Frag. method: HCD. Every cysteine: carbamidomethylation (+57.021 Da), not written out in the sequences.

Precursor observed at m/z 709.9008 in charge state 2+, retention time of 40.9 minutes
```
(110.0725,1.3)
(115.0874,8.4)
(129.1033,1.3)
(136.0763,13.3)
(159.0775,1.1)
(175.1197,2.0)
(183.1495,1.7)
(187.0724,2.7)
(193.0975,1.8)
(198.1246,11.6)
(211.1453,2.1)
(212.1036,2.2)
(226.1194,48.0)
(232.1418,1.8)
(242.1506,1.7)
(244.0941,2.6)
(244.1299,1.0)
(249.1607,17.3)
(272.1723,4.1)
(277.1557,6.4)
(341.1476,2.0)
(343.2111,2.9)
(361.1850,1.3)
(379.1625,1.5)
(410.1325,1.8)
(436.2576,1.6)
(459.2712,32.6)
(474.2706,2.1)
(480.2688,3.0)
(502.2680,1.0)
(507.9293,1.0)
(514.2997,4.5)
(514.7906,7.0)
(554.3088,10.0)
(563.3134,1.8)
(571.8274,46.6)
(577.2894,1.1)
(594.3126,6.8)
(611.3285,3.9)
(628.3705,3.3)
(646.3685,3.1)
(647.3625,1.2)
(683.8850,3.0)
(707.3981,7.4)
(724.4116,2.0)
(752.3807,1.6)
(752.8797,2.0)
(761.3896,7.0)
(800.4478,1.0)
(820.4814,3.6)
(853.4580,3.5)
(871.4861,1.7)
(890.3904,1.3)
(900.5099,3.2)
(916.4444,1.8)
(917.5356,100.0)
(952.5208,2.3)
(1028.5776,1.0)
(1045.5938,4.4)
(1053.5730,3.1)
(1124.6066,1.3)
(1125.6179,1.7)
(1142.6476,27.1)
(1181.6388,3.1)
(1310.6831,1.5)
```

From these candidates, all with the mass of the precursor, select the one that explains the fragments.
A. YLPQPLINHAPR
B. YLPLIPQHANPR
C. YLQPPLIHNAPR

Option A. Per candidate, the matched b and y ions number 15 for A, 8 for B and 13 for C.

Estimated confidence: 99%
Explained peaks:
- immonium H, 110.0725
- immonium Y, 136.0763
- y1, 175.1197
- LP-CO internal, 183.1495
- PQ-CO internal, 198.1246
- LP internal, 211.1453
- PQ internal, 226.1194
- a2, 249.1607
- y2, 272.1723
- b2, 277.1557
- y3, 343.2111
- LPQP internal, 436.2576
- y8++, 459.2712
- y4, 480.2688
- b4, 502.2680
- y9-NH3++, 514.7906
- y10-NH3++, 563.3134
- y10++, 571.8274
- y5-NH3, 577.2894
- y5, 594.3126
- y11++, 628.3705
- PLINHA internal, 646.3685
- y6, 707.3981
- y7, 820.4814
- y8-NH3, 900.5099
- y8, 917.5356
- y9, 1045.5938
- y10-NH3, 1125.6179
- y10, 1142.6476
Probably mixed in: GEGYSNPNEGATVEIHLEGR (3+, m/z 710.34): b2 187.0724, y2 232.1418, b3 244.0941, y3 361.1850, y4 474.2706, y5 611.3285, y6 724.4116, y7 853.4580, y8 952.5208, y9 1053.5730, y10 1124.6066, y11 1181.6388, y12 1310.6831